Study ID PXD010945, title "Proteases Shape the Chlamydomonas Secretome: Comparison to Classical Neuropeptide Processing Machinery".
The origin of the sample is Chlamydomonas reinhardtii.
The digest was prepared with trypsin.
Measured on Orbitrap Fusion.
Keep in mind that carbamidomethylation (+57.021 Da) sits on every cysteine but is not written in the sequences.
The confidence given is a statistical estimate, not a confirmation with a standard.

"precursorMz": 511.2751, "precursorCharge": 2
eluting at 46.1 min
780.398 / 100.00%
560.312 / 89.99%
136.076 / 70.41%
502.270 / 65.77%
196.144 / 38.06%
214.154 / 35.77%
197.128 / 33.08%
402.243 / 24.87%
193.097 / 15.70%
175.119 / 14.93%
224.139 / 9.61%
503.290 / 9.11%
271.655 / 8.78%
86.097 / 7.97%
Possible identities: {"QLGYGTGVAR": "99%"}
Chemical formula: C44H72N14O14
Calculated mass: 1020.5352 Da
Error: +0.4 ppm
Share of listed intensity explained: 83%
Cleavages seen: 5 of 9
Protein: SRCR domain-containing protein (CHLRE_04g230536v5, A0A2K3DUW9)
Position in protein: 488-497
Precursor neutral mass: 1020.536 Da
Order not fixed by the main ion series: Q1-L2, G3-Y4, G7-A9
Marked peaks:
780.398  y8
560.312  y6
136.076  Imm-Y
502.270  parent-18^2
214.154  a2
402.243  y4
175.119  y1
224.139  b2-18
503.290  y5
271.655  y6-18^2
86.097  Imm-L/I